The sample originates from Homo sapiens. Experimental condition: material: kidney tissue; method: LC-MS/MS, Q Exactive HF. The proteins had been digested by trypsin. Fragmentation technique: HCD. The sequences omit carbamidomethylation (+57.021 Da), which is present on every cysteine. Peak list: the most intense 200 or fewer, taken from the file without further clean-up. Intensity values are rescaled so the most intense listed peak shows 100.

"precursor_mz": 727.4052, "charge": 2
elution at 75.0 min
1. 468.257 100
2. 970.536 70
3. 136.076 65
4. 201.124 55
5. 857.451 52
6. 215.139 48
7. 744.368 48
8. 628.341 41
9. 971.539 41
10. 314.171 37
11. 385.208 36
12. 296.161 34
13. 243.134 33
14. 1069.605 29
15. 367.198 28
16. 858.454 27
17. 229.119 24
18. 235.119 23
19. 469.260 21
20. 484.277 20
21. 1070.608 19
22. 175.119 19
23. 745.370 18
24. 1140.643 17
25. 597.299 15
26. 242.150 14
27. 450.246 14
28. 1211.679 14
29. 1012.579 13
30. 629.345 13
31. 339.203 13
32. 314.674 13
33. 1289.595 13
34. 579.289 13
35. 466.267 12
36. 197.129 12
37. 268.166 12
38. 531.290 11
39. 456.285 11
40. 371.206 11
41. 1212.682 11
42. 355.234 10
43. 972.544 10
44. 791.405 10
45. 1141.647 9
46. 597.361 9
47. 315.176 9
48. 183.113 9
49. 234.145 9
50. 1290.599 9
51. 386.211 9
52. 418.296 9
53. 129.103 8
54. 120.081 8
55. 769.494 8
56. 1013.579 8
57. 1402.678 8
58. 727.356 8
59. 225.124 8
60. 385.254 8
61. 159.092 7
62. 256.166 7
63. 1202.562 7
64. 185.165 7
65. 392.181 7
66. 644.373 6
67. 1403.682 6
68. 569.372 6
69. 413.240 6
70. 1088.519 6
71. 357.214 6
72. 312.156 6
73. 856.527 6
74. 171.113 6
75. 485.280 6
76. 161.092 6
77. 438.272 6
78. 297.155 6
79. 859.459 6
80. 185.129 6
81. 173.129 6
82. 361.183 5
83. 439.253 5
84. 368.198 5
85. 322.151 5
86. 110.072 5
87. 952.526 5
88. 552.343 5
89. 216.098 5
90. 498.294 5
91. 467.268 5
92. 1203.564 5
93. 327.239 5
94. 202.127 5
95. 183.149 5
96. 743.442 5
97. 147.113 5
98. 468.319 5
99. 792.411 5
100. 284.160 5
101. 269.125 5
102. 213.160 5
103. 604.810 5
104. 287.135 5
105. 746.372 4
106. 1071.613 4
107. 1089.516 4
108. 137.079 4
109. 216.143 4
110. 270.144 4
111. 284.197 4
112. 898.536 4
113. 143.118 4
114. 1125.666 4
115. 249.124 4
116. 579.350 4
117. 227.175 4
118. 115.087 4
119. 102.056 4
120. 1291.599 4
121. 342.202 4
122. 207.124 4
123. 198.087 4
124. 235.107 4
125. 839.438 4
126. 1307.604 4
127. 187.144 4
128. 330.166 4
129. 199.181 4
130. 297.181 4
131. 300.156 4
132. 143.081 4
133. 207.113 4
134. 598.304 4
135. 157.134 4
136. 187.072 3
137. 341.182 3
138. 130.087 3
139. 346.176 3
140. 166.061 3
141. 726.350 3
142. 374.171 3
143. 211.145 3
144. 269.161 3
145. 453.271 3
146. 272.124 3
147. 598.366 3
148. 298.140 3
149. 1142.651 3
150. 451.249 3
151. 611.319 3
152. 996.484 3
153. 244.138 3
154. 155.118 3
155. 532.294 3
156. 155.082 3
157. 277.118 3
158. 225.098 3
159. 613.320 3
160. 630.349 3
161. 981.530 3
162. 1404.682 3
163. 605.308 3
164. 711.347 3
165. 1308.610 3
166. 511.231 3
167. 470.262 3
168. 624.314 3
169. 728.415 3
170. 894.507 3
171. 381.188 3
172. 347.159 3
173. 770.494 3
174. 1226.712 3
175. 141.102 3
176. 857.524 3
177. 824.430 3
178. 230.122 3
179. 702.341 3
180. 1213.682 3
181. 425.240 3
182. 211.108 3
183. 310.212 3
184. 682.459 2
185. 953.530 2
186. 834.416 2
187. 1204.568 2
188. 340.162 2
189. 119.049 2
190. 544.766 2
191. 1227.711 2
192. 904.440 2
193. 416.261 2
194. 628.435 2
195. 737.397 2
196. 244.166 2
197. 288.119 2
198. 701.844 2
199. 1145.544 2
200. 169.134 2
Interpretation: ELAAVLLFEPHSK (prob. 99%)
Formula: C68H108N16O19 | Share of listed intensity explained: 59% | Measured neutral mass: 1452.796 Da | Residues whose order the peaks leave open: E1-L2
Labelled peaks: [(468.257, "y4"), (970.536, "y8"), (857.451, "y7"), (215.139, "a2"), (744.368, "y6"), (971.539, "y8 isotope"), (314.171, "b3"), (385.208, "b4"), (296.161, "b3-H2O"), (243.134, "b2"), (1069.605, "y9"), (367.198, "b4-H2O"), (858.454, "y7 isotope"), (235.119, "PH internal"), (469.260, "y4 isotope"), (484.277, "b5"), (1070.608, "y9 isotope"), (745.370, "y6 isotope"), (1140.643, "y10"), (597.299, "y5"), (242.150, "AAV internal"), (450.246, "y4-H2O"), (1211.679, "y11"), (579.289, "y5-H2O"), (466.267, "b5-H2O"), (456.285, "a5"), (371.206, "y3"), (1212.682, "y11 isotope"), (355.234, "LAAV internal"), (972.544, "y8 2nd isotope"), (1141.647, "y10 isotope"), (597.361, "b6"), (315.176, "b3 isotope"), (234.145, "y2"), (386.211, "b4 isotope"), (129.103, "y1-H2O"), (120.081, "imm. F"), (225.124, "b2-H2O"), (256.166, "LAA internal"), (185.165, "VL-CO internal"), (357.214, "a4"), (171.113, "AV internal"), (485.280, "b5 isotope"), (859.459, "y7 2nd isotope"), (185.129, "LA internal"), (368.198, "b4-H2O isotope"), (322.151, "PHS internal"), (110.072, "imm. H"), (952.526, "y8-H2O"), (467.268, "b5-H2O isotope"), (147.113, "y1"), (213.160, "VL internal"), (746.372, "y6 2nd isotope"), (1071.613, "y9 2nd isotope"), (216.143, "a2 isotope"), (284.197, "AVL internal"), (143.118, "AV-CO internal"), (249.124, "FE-CO internal"), (579.350, "b6-H2O"), (227.175, "LL internal"), (115.087, "AA-CO internal"), (102.056, "a1"), (207.124, "PH-CO internal"), (839.438, "y7-H2O"), (199.181, "LL-CO internal"), (143.081, "AA internal"), (598.304, "y5 isotope"), (157.134, "LA-CO internal"), (130.087, "y1-NH3"), (374.171, "FEP internal"), (598.366, "b6 isotope"), (1142.651, "y10 2nd isotope"), (451.249, "y4-H2O isotope"), (244.138, "b2 isotope"), (277.118, "FE internal"), (225.098, "HS internal"), (511.231, "FEPH internal"), (470.262, "y4 2nd isotope"), (1213.682, "y11 2nd isotope"), (953.530, "y8-H2O isotope")]